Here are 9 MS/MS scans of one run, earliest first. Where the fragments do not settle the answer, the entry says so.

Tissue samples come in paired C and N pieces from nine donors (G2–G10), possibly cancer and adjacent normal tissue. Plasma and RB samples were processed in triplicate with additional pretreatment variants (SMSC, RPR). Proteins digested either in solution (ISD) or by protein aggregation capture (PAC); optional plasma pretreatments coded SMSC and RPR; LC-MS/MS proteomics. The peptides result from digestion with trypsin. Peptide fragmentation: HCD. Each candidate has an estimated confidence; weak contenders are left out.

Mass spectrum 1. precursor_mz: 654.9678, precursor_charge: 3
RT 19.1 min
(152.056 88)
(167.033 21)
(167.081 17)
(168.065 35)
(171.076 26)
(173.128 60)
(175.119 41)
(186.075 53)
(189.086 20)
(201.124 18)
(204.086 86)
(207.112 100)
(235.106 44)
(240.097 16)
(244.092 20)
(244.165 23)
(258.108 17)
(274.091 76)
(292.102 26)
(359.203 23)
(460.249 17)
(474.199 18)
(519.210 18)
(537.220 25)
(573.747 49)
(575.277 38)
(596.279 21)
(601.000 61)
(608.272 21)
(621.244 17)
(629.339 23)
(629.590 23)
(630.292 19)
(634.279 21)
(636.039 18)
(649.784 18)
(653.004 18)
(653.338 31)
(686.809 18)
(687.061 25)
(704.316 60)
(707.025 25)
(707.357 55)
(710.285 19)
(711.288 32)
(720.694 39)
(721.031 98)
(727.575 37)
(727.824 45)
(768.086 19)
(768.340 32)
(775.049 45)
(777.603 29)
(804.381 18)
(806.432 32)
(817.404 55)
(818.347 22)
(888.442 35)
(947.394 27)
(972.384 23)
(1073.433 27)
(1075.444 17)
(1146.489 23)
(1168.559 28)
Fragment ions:
201.124 y2-NH3
460.249 y4
474.199 b8^2
573.747 b10^2
575.277 y5
630.292 b11^2
704.316 y6
817.404 y7
818.347 b7
888.442 y8
947.394 b8
1075.444 b9
1146.489 b10
ID: KEENSTEEQALEDQNAK (confidence 90%)
PTMs: none
Precursor mass error: +0.1 ppm
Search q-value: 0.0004

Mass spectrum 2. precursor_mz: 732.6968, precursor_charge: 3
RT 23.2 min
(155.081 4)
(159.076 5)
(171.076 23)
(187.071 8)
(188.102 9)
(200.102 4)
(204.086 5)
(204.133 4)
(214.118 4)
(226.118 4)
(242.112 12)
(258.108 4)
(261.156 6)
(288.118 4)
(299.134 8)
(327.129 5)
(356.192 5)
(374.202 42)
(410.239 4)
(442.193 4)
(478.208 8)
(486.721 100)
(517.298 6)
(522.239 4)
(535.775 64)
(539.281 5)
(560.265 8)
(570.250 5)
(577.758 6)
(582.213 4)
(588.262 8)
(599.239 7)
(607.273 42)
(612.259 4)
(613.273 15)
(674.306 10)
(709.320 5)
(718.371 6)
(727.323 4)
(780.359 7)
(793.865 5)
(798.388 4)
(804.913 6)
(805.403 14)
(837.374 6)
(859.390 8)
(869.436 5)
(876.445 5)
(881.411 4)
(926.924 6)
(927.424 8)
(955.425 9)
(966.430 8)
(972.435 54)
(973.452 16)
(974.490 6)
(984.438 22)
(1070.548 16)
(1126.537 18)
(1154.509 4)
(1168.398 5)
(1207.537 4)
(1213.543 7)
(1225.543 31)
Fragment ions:
155.081 b2-H2O
226.118 b3-H2O
242.112 internal GSP
288.118 internal ASE
299.134 internal GGSP
410.239 internal QPLA
442.193 b5-H2O
517.298 y5
535.775 y12^2
539.281 internal PLAQE
560.265 a6
570.250 b6-H2O
588.262 b6
718.371 y8
804.913 y17^2
805.403 y9
869.436 b9
876.445 y10
1070.548 y12
1126.537 b11
ID: ATASEQPLAQEPPASGGSPATTK (confidence 90%)
PTMs: none
Precursor mass error: -0.9 ppm
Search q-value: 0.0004

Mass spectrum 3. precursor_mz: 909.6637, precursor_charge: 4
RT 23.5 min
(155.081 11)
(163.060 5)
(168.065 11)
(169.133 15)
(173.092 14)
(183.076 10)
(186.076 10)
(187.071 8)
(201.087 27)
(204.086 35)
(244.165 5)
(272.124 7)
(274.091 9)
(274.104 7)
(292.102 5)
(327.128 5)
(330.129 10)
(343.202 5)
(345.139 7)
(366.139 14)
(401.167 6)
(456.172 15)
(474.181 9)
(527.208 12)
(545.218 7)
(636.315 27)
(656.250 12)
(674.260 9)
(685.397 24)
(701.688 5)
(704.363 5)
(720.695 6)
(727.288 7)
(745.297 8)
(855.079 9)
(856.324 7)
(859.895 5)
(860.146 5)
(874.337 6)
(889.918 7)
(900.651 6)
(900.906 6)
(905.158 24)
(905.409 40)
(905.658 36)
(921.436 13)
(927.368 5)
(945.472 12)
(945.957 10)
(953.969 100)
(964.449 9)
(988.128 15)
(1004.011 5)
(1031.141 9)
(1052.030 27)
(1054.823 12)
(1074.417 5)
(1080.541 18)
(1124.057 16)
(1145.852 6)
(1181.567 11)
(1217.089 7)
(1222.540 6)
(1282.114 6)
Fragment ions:
155.081 internal GP
173.092 a2
183.076 b2-H2O
187.071 internal GE
201.087 b2
244.165 y2
272.124 internal AEA
274.104 internal SGE
327.128 b4-H2O
330.129 internal EAE
343.202 y6^2
345.139 b4
401.167 internal EAEA
456.172 b5-H2O
474.181 b5
527.208 b6-H2O
545.218 b6
636.315 y19^3
656.250 b7-H2O
674.260 b7
685.397 y6
701.688 y21^3
720.695 y22^3
727.288 b8-H2O
745.297 b8
856.324 b9-H2O
874.337 b9
905.158 prec-H2O^4
905.409 prec-NH3^4
905.658 prec-NH3^4 isotope
921.436 y28^3
927.368 b10-H2O
953.969 y19^2
964.449 y29^3
988.128 y30^3
1031.141 y31^3
1052.030 y21^2
1054.823 y32^3
1074.417 b11
1080.541 y22^2
1124.057 y23^2
1145.852 y35^3
1181.567 y24^2
1217.089 y25^2
ID: EASGEAEAEAEEADSGPVPGGERPAGEGQGEPTSRPK (confidence 90%)
PTMs: none
Precursor mass error: +0.0 ppm
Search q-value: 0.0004

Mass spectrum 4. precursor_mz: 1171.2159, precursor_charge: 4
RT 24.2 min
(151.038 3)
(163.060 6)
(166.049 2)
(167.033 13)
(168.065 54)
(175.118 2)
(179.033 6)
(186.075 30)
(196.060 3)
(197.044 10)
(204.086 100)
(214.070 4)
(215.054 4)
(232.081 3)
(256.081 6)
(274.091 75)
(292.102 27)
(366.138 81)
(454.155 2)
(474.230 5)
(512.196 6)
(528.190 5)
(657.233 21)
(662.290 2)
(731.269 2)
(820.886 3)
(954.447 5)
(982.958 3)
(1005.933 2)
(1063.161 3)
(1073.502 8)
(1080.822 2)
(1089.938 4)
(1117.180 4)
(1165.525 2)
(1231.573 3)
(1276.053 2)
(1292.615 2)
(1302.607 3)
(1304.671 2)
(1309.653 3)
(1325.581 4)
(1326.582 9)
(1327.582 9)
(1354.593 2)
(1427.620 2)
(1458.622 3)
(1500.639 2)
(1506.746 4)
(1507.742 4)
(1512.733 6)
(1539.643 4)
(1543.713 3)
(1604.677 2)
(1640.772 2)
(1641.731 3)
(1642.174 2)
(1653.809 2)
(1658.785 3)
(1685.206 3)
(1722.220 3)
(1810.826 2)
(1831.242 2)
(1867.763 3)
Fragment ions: no assignments
ID: unidentified

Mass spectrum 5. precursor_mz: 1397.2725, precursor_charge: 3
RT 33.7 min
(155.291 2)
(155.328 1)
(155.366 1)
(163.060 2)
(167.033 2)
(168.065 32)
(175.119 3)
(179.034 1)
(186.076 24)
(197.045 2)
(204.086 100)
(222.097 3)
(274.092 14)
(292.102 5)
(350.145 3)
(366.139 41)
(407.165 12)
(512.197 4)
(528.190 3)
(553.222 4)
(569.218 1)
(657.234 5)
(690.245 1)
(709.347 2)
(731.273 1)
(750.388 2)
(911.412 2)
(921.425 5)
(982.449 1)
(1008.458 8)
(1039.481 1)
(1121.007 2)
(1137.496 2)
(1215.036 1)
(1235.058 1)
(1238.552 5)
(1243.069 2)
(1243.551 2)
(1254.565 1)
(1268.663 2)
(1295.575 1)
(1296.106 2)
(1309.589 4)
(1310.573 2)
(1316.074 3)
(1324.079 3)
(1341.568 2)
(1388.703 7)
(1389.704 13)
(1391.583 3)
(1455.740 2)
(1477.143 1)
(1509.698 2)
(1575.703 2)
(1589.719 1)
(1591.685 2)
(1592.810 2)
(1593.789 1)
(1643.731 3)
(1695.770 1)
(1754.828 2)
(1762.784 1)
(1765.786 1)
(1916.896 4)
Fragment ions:
175.119 y1
709.347 y7
911.412 b8
921.425 y9
982.449 b9
1008.458 y10
1039.481 b10
1137.496 y11
1215.036 y23^2
1238.552 y12
1254.565 b12
1309.589 y13
1391.583 prec-NH3^3
1509.698 y15
1575.703 b15
1591.685 b29^2
1695.770 y17
1765.786 y18-NH3
ID: DTDTLVHEAGSQYGTWTEQC[+57.0215]QSGESLATESPDSSATSTR (confidence 90%)
PTMs: carbamidomethylation on C20
Precursor mass error: +0.4 ppm
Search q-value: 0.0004

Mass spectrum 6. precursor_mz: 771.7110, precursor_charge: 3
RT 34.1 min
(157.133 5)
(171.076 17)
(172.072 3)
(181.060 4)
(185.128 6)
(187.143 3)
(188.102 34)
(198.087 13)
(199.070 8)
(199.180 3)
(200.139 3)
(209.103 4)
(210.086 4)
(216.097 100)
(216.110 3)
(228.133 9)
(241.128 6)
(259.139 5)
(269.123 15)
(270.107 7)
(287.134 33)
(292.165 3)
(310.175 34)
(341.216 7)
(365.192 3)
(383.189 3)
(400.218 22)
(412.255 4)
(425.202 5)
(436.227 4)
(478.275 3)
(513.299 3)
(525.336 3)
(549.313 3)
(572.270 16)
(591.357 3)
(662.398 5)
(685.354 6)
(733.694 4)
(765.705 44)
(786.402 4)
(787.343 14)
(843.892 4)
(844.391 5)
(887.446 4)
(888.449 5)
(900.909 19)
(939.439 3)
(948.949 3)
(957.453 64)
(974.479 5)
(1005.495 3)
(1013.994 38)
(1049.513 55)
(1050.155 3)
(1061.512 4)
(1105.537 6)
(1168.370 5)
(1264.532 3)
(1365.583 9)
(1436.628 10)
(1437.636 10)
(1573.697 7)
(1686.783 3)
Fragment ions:
157.133 internal AI-CO
185.128 internal AI
188.102 a2
198.087 b2-H2O
199.070 b2-NH3
200.139 internal IN-CO
209.103 internal HA
216.097 b2
228.133 internal IN
259.139 a3
269.123 b3-H2O
270.107 b3-NH3
287.134 b3
292.165 y2-H2O
310.175 y2
341.216 internal IIN
365.192 internal NIH
383.189 b4-NH3
400.218 b4
412.255 internal AIIN
425.202 y3
436.227 internal NIHA
478.275 internal INIH
513.299 b5
572.270 y4
685.354 y5
733.694 y20^3
765.705 prec-H2O^3
786.402 y6
787.343 y14^2
843.892 y15^2
844.391 y15^2 isotope
887.446 y7
900.909 y16^2
948.949 y17-NH3^2
957.453 y17^2
974.479 y8
1013.994 y18^2
1049.513 y19^2
1061.512 y9
1365.583 y12
1436.628 y13
1437.636 y13 isotope
1573.697 y14
1686.783 y15
ID: NTAIINIHAGSC[+57.0215]SSTTIFDYK (confidence 99%)
PTMs: carbamidomethylation on C12
Precursor mass error: +0.2 ppm
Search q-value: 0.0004

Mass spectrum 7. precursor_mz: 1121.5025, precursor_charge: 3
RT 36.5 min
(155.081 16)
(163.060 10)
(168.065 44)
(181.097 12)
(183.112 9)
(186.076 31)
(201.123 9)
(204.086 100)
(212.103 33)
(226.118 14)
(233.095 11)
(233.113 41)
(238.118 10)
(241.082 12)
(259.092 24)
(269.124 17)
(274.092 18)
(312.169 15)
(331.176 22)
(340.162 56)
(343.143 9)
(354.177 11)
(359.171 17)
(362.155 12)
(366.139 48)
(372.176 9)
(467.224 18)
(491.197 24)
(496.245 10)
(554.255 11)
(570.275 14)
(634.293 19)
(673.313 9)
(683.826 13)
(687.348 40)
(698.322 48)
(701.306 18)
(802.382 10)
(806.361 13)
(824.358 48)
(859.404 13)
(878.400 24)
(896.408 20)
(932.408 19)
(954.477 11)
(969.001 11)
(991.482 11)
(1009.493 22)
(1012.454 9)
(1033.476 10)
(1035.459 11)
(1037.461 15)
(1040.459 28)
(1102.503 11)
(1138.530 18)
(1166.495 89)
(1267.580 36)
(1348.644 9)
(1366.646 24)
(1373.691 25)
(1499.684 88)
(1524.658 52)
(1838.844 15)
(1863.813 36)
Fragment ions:
212.103 internal PGG
226.118 internal GAP
233.113 y2
269.124 internal PGGG
340.162 internal PGGGA
343.143 internal PGGM
359.171 internal PGGF
362.155 y3
372.176 internal IEE
467.224 internal PPSGGA
491.197 y4
570.275 internal PTIEE
802.382 y7
824.358 b8
859.404 y8
1033.476 y10
1035.459 b11
1102.503 b12-CH4SO
1166.495 b12
1499.684 y16
1524.658 b16
1838.844 y21
1863.813 b21
ID: LYQSAGGM[+15.9949]PGGMPGGFPGGGAPPSGGASSGPTIEEVD (confidence 90%)
PTMs: oxidation on M8
Precursor mass error: -0.3 ppm
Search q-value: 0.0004

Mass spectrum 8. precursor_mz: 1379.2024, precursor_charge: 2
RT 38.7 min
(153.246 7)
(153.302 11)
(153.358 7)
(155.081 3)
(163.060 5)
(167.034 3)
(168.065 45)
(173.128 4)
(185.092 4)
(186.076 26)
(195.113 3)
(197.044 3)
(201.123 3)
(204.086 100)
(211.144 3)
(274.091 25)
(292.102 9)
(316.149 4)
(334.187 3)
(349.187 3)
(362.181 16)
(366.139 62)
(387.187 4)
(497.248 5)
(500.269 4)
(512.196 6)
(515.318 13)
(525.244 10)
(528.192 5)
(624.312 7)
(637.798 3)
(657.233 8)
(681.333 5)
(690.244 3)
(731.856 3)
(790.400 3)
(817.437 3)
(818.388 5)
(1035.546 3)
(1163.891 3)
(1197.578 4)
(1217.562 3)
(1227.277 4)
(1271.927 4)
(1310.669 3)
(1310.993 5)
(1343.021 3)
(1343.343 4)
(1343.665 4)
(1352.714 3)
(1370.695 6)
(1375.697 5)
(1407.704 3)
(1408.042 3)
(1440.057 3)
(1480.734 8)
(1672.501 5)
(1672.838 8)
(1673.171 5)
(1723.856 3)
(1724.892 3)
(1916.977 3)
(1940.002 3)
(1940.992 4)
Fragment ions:
201.123 y2-NH3
334.187 a3
362.181 b3
497.248 a4
515.318 y5
525.244 b4
624.312 b5
681.333 b6
731.856 b14^2
790.400 a7
817.437 y8
818.388 b7
1035.546 y10
1352.714 y13
1370.695 prec-NH3^2
1940.002 y19
1940.992 y19 isotope
ID: [-17.0265]-QLHYVGHSQGTTIGFIAFSTNPSLAK (confidence 90%)
PTMs: cyclisation to pyroglutamate on the N-terminus
Precursor mass error: -0.7 ppm
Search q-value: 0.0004

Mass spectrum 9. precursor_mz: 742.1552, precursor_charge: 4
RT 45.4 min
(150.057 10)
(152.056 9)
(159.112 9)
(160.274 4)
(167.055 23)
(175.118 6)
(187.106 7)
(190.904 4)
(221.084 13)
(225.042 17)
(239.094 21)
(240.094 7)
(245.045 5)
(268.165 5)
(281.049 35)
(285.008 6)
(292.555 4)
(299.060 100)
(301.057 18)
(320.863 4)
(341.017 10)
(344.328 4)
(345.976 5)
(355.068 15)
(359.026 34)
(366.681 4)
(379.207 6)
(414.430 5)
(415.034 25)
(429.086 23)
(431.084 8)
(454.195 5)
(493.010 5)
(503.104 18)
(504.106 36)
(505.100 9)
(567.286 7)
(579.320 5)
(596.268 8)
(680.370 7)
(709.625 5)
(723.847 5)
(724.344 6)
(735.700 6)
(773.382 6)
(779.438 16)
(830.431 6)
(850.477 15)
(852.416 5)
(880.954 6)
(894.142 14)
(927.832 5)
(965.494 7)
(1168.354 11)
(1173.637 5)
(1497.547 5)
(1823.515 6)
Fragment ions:
159.112 a2
175.118 y1
187.106 b2
268.165 b3-H2O
579.320 y5
852.416 y8
894.142 y26^3
965.494 y9
ID: VSVPTHPEAVGDASLTVVKLLASDAGLYR (confidence 60%)